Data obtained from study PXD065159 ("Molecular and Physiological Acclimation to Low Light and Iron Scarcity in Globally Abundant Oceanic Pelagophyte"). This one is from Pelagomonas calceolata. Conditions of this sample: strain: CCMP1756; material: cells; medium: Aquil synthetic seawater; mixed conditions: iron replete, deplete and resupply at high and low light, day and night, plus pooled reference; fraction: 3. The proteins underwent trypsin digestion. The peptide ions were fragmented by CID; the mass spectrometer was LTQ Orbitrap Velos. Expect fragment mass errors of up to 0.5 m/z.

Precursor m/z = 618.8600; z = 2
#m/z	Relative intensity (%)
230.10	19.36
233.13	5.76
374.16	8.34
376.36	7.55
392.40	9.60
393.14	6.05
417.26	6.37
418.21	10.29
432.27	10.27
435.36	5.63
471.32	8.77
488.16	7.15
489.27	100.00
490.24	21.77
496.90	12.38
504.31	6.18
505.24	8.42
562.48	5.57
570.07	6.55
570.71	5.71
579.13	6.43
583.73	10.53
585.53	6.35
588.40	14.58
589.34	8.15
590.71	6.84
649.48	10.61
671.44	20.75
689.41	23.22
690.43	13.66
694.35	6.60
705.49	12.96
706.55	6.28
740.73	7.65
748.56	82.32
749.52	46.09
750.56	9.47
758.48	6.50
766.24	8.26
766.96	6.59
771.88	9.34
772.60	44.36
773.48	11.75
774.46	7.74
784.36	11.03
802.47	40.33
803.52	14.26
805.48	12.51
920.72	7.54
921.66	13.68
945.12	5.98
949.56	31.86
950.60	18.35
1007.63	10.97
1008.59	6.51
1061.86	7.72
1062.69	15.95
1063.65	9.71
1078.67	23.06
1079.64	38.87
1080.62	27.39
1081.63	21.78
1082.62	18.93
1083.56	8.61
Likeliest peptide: (+229.16)-SGDVTLFLR
How sure: 0.99
Modifications: a TMT 6/10/11-plex tag on the N-terminus; Calculated mass: 1235.7077 Da; Backbone bonds with an ion: 7 of 8; Species: Pelagomonas calceolata; Observed mass: 1235.705 Da
Marked peaks:
b2	374.16
y3-18	417.26
y3-17	418.21
y7^2	432.27
y3	435.36
b3-18	471.32
b3	489.27
b3 isotope	490.24
b4	588.40
y5	649.48
b5-18	671.44
b5	689.41
b5 isotope	690.43
y6	748.56
y6 isotope	749.52
b6	802.47
b6 isotope	803.52
b7	949.56
b7 isotope	950.60
b8	1062.69
b8 isotope	1063.65